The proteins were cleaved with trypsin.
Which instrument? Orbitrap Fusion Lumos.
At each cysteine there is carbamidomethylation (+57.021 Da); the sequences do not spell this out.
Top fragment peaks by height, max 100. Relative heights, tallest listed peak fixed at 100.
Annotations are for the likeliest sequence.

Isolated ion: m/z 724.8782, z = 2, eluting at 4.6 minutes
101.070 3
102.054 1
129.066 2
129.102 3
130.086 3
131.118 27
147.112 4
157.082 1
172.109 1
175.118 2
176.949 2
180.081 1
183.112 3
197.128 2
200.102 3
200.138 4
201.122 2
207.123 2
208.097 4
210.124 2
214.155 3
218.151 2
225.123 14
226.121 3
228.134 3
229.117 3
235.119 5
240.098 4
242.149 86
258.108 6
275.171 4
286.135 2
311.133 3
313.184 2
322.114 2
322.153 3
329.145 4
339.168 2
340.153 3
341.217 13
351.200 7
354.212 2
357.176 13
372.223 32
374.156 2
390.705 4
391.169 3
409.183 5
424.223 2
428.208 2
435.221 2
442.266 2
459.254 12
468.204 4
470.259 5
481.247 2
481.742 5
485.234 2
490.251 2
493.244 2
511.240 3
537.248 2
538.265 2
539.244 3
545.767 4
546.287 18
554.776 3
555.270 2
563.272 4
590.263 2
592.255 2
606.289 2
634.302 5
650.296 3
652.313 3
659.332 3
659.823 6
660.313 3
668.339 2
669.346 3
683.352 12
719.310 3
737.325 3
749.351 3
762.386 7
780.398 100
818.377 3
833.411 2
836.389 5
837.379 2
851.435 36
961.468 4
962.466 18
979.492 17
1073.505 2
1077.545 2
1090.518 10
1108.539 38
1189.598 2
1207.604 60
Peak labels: y1 147.11; y2 218.15; y3 275.17; y4 372.22; y5 459.25; y6 546.29; y7 683.35; y8 780.40; y8^2 390.71; y9 851.44; y10 979.49; y10^2 490.25; y11 1108.54; y11^2 554.78; y12 1207.60; y13^2 668.34; b2 242.15; b3 341.22; b4 470.26; b6 669.35; b10 1077.55; y1-H2O 129.10; y1-NH3 130.09; y2-H2O 200.14; y2-NH3 201.12; y4-H2O 354.21; y8-H2O 762.39; y10-NH3 962.47; y10-H2O^2 481.25; y10-NH3^2 481.74; y11-H2O 1090.52; y11-H2O^2 545.77; y12-H2O 1189.60; y13-H2O^2 659.33; y13-NH3^2 659.82; b2-NH3 225.12; a2 214.16; a4 442.27; int. GA 129.07; int. QA-CO 172.11; int. QA 200.10; int. PH-CO 207.12; int. QV 228.13; int. VE 229.12; int. PH 235.12; int. EQ-H2O 240.10; int. EQ 258.11; int. EQA-H2O 311.13; int. PHS 322.15; int. EQA 329.15; int. QVE-H2O 339.17; int. QVE 357.18; int. PHSS 409.18; int. QVEQ 485.23; imm. Q 101.07; imm. E 102.05
Shortlist: {"LQVEQAPHSSPGAK": "99%"}
Share of listed intensity explained: 81% | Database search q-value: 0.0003